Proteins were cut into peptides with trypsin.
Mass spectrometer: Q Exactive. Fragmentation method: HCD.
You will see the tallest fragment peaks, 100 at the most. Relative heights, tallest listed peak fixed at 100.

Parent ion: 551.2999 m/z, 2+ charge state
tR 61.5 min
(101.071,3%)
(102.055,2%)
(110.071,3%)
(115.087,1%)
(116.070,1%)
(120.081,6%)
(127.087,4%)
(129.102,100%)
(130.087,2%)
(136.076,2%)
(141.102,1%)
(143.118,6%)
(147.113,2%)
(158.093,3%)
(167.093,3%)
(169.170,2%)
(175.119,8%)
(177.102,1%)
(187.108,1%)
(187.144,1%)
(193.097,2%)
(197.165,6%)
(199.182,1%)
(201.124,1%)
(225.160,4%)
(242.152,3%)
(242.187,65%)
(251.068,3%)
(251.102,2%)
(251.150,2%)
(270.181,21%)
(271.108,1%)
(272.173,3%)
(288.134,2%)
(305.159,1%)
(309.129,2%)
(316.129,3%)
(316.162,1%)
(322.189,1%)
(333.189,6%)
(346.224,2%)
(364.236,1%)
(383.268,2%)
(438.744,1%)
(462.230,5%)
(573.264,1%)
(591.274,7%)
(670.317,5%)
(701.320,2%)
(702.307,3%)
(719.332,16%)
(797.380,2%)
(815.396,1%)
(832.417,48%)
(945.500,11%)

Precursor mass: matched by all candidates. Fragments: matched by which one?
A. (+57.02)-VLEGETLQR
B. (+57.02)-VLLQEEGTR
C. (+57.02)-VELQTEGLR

Answer: B
Matched b and y ions stand at 4 for A, 9 for B and 2 for C.

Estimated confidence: 85%
Ion assignments: 175.119 is y1 +R, 333.189 is y3 +GT, 462.230 is y4 +E, 591.274 is y5 +E, 719.332 is y6 +Q, 832.417 is y7 +L, 945.500 is y8 +L, 270.181 is b2 +(+57.02)-VL, 383.268 is b3 +L, 158.093 is y1-17, 316.162 is y3-17, 573.264 is y5-18, 701.320 is y6-18, 702.307 is y6-17, 815.396 is y7-17, 129.102 is a1, 242.187 is a2, 242.152 is int. LQ, 101.071 is imm. Q, 102.055 is imm. E